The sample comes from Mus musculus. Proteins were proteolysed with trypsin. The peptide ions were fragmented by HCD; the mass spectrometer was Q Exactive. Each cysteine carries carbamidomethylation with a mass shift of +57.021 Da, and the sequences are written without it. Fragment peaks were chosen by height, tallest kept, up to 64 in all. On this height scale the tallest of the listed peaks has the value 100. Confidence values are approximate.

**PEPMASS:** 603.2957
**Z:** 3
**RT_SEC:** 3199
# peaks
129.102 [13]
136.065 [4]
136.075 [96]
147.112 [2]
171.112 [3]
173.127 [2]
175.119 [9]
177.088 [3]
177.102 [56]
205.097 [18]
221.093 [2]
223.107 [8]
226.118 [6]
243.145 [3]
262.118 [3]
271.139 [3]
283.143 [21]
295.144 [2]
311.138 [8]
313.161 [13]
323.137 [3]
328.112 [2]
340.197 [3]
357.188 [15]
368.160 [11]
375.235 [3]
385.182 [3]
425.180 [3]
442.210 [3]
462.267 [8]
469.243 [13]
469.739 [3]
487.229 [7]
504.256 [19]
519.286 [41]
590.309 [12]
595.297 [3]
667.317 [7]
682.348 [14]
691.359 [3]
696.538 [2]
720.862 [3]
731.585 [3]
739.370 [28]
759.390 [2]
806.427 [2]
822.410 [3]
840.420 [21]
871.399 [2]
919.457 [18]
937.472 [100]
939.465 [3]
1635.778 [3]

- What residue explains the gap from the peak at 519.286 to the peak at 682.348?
  The step is 163.062; tyrosine (Y) has residue mass 163.063 and matches it.

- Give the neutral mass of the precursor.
  The m/z less the proton mass (1.00728), all multiplied by 3, is 1806.865 Da.

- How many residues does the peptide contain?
  It contains 15 residues.

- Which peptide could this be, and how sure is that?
  GFYFNK[GG]PTGYGSSIR (prob. 0.99)

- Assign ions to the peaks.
  175.119 (y1); 375.235 (y3); 462.267 (y4); 519.286 (y5); 682.348 (y6); 739.370 (y7); 840.420 (y8); 937.472 (y9); 469.243 (y9++); 590.309 (y10++); 720.862 (y12++); 205.097 (b2); 368.160 (b3); 871.399 (b6); 822.410 (y8-H2O); 919.457 (y9-H2O); 177.102 (a2); 221.093 (int GY); 262.118 (int FN); 283.143 (int FY-CO); 311.138 (int FY); 340.197 (int K[GG]P); 357.188 (int NK[GG]); 425.180 (int YFN); 504.256 (int FNK[GG]); 667.317 (int YFNK[GG]); 136.075 (imm(Y))

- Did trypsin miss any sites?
  None present.

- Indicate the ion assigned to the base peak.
  The m/z 937.472 peak is y9, meaning the last 9 residues (PTGYGSSIR), charge 1+.